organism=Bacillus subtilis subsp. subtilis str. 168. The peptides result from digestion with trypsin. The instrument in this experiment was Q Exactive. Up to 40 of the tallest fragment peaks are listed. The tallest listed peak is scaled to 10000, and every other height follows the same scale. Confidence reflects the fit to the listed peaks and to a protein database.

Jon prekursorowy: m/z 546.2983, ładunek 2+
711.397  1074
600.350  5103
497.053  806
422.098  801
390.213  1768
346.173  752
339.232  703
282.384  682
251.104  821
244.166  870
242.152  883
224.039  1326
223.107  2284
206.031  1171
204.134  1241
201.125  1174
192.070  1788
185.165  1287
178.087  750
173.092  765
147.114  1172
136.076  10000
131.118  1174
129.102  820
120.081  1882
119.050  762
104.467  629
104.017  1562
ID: YSLQPLWGK, near certain, 99%
Modified residues: none
Bond coverage: 5 of 8
Protein match: Replicative helicase loading/DNA remodeling protein DnaD (dnaD, P39787)
Protein's organism: Bacillus subtilis
Explained peaks:
147.114,y1
204.134,y2
390.213,y3
600.350,y5
251.104,b2
129.102,y1-H2O
346.173,b3-H2O
223.107,a2
201.125,internal SL
242.152,internal LQ
136.076,immonium Y